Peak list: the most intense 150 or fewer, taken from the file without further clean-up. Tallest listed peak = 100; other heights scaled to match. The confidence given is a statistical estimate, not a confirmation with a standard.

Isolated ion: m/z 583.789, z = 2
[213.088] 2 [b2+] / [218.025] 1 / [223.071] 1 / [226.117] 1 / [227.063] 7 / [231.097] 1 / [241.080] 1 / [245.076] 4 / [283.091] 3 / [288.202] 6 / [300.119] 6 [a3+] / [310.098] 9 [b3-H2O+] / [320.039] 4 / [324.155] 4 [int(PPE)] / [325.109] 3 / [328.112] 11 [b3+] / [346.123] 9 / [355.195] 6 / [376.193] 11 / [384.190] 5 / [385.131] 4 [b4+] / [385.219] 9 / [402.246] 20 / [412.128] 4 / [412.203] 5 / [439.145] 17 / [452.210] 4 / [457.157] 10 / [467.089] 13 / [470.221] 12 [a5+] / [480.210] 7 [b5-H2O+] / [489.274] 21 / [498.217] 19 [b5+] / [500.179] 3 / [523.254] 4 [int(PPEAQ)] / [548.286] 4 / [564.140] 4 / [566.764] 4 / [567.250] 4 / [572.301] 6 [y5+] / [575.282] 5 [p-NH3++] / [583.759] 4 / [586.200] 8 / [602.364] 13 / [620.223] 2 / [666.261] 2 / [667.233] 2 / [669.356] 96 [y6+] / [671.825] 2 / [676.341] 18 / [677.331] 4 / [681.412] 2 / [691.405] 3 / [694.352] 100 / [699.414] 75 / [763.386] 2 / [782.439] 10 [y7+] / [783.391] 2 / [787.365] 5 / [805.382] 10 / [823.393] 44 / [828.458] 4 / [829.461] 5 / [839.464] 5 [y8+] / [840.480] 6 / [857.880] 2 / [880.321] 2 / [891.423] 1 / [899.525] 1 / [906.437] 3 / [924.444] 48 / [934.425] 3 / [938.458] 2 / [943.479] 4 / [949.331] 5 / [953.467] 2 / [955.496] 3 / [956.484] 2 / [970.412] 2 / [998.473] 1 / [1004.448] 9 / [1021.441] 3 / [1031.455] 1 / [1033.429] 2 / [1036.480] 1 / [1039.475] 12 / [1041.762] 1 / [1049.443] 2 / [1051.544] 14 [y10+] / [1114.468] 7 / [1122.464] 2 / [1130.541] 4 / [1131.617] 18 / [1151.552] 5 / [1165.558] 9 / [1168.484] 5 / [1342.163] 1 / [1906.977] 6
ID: DPN(deam)GLPPEAQK, confident, 99%
PTMs: deamidation on N3
Elemental formula: C50H79N13O19
Calculated monoisotopic mass: 1165.5615 Da
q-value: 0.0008
Stretches of unproven order: P7-K11

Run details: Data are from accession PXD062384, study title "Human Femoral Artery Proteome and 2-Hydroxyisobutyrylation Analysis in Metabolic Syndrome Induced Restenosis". Organism of origin: Homo sapiens. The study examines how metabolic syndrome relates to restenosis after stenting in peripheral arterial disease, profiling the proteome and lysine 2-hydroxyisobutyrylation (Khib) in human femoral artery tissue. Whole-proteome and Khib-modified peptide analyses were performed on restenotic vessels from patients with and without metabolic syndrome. Protease: trypsin. Acquisition was done on timsTOF Pro. Fragment peaks have been charge-reduced to 1+ wherever their charge could be determined.